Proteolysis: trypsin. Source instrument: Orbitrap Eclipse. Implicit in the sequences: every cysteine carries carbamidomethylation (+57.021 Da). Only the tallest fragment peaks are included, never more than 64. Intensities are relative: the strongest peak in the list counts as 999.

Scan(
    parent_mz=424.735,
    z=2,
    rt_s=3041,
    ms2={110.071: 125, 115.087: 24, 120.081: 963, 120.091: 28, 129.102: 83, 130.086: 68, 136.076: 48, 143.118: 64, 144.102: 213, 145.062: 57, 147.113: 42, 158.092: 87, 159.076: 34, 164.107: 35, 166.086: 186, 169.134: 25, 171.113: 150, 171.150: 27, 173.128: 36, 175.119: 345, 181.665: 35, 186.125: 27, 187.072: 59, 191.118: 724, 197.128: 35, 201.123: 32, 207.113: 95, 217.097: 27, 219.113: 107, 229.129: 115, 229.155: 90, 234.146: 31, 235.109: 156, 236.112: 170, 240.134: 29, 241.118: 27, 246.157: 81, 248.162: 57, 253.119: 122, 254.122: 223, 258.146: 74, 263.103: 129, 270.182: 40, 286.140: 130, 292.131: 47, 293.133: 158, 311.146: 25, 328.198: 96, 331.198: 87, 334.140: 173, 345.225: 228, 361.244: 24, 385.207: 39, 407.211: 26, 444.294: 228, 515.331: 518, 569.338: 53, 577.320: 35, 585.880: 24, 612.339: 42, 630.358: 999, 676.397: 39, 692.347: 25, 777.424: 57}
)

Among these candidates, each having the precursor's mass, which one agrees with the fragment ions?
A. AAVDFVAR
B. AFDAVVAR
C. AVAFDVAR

B; AFDAVVAR. b and y ions matched in the spectrum: 4 for A, 9 for B and 5 for C.

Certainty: 0.99
Assignments:
* 630.358 = y6
* 120.081 = immonium F
* 191.118 = a2
* 515.331 = y5
* 175.119 = y1
* 444.294 = y4
* 345.225 = y3
* 334.140 = b3
* 235.109 = int(FD-CO)
* 171.113 = int(AV)
* 286.140 = int(DAV)
* 263.103 = int(FD)
* 229.129 = y2-NH3
* 219.113 = b2
* 328.198 = y3-NH3
* 158.092 = y1-NH3
* 246.157 = y2
* 143.118 = int(AV-CO)
* 187.072 = int(DA)
* 777.424 = y7
* 270.182 = int(AVV)
* 385.207 = int(DAVV)
* 159.076 = int(DA-CO)